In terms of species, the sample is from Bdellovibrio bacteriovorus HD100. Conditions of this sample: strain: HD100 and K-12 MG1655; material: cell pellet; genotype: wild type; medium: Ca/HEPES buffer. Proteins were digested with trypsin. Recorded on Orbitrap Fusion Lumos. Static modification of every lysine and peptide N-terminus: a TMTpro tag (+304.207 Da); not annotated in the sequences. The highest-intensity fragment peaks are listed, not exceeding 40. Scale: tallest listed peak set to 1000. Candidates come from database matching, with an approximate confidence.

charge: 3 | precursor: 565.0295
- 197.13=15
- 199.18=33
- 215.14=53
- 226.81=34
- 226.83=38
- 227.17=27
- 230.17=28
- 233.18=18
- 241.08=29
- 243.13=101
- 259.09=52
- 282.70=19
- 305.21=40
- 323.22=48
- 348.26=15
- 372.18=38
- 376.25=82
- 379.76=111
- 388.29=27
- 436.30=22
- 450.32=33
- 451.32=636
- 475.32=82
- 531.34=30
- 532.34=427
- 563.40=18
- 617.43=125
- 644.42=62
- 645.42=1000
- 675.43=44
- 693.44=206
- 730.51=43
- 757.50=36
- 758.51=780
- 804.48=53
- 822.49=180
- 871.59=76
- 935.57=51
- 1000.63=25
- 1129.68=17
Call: AVGIIIEELK
Confidence: 99%
Modifications: only the fixed ones; Molecular formula: C66[13C]14H139N13[15N]4O21; Calculated mass: 1692.0683 Da; Mass error: -0.9 ppm; Share of listed intensity explained: 89%; Bond coverage: 9 of 9; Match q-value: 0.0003; Source protein: Chaperonin GroEL (groEL, Q6MRI1); Location: 122-131; Protein's organism: Bdellovibrio bacteriovorus
Annotation: internal II-CO (199.18), internal IE-CO (215.14), internal II (227.17), internal EE-H2O (241.08), internal IE (243.13), internal EE (259.09), y2^2+ (282.70), intact tag (305.21), a1 (348.26), internal IEE (372.18), b1 (376.25), y1 (451.32), b2 (475.32), b3 (532.34), a4 (617.43), b4 (645.42), y3-H2O (675.43), y3 (693.44), a5 (730.51), b5 (758.51), y4-H2O (804.48), y4 (822.49), b6 (871.59), y5 (935.57), b7 (1000.63), b8 (1129.68)